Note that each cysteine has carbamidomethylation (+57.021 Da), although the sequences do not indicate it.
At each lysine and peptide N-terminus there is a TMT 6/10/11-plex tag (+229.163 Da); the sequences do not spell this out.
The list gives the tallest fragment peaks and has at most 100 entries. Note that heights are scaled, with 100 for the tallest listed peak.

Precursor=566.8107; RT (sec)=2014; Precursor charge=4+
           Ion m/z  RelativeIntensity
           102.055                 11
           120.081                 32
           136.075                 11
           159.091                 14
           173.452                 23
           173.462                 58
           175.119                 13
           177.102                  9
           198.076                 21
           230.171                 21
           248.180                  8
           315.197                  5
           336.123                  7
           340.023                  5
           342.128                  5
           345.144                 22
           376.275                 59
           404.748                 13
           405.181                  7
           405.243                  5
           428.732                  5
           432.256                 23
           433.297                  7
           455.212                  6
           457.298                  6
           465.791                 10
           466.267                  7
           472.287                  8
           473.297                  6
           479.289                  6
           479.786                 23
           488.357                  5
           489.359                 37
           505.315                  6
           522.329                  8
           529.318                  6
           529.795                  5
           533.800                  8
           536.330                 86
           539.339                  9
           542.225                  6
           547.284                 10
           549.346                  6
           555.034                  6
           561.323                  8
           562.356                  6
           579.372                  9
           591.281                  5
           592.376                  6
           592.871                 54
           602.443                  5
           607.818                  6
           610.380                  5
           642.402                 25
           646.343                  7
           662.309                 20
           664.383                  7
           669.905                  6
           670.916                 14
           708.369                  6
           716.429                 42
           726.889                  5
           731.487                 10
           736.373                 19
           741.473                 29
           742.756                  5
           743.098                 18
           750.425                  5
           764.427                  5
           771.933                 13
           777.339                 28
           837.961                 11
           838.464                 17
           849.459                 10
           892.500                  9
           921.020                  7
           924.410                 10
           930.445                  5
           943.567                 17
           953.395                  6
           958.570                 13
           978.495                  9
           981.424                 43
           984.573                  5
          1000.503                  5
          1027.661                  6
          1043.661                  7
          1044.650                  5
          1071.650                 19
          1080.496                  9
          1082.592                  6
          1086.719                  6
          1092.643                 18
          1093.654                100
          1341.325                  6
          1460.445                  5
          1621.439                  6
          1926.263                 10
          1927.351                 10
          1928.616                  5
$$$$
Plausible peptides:
- RPFGISALIVGFDDDGISR [99%]
Mods: only the fixed ones
Formula: C99[13C]4H163N26[15N]O30
Calculated mass: 2263.2164 Da
Explained intensity: 32%
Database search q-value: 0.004
Species: Homo sapiens
Stretches of unproven order: R1-A7, G16-S18
Interpreted peaks: b8++ at 536.33 | b9++ at 592.87 | y9 at 981.42 | immonium F at 120.08 | y7 at 777.34 | b10++ at 642.40 | y4 at 432.26 | b7++ at 479.79 | tag ion at 230.17 | y6 at 662.31 | b8 at 1071.65 | b11++ at 670.92 | b7 at 958.57 | y1 at 175.12 | y5 at 547.28 | y8 at 924.41 | y10 at 1080.50 | a8 at 1043.66

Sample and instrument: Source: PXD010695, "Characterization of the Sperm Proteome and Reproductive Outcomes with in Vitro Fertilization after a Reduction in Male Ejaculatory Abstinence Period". The sample was prepared from Homo sapiens. Sample conditions: material: sperm from semen; clinical group: normal. Protease used: trypsin. The peptide ions were fragmented by HCD; the mass spectrometer was Orbitrap Fusion.